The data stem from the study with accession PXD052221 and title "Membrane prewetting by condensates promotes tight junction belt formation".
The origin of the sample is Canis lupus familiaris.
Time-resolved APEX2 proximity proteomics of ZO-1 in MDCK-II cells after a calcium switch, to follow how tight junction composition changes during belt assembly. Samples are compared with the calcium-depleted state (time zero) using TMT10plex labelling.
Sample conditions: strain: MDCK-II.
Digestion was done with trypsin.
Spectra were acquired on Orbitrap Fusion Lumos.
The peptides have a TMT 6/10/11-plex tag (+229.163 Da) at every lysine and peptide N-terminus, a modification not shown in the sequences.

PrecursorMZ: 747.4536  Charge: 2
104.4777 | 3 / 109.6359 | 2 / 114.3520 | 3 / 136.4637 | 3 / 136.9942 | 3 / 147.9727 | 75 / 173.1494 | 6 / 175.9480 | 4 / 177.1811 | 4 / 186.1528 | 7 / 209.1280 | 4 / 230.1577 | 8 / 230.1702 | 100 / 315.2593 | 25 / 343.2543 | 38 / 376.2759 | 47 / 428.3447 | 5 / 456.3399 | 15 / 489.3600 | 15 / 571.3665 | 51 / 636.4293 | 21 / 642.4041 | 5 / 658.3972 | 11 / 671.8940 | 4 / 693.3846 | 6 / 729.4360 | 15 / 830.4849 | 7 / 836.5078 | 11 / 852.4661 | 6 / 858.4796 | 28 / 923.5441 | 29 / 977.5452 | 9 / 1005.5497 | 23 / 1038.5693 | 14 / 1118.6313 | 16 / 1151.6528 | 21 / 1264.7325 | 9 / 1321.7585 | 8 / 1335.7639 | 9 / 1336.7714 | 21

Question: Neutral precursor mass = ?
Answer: Neutral mass: 1492.893 Da; formula: (m/z − 1.00728) × 2.

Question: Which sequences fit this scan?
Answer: ILDSAEFIK [almost certain]

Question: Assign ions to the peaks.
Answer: tag ion (230.1702), a1 (315.2593), b1 (343.2543), y1 (376.2759), a2 (428.3447), b2 (456.3399), y2 (489.3600), b3 (571.3665), y3 (636.4293), b4 (658.3972), b5 (729.4360), a6 (830.4849), y5 (836.5078), b6 (858.4796), y6 (923.5441), b7 (1005.5497), y7 (1038.5693), b8 (1118.6313), y8 (1151.6528)

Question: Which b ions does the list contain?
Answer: b1, b2, b3, b4, b5, b6, b7 and b8.

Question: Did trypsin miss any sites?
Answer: Zero missed sites.

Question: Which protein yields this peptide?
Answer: General transcription factor II-I (A0A8C0QLT8), residues 951 to 959; the same sequence is also encoded elsewhere (other genes: 5).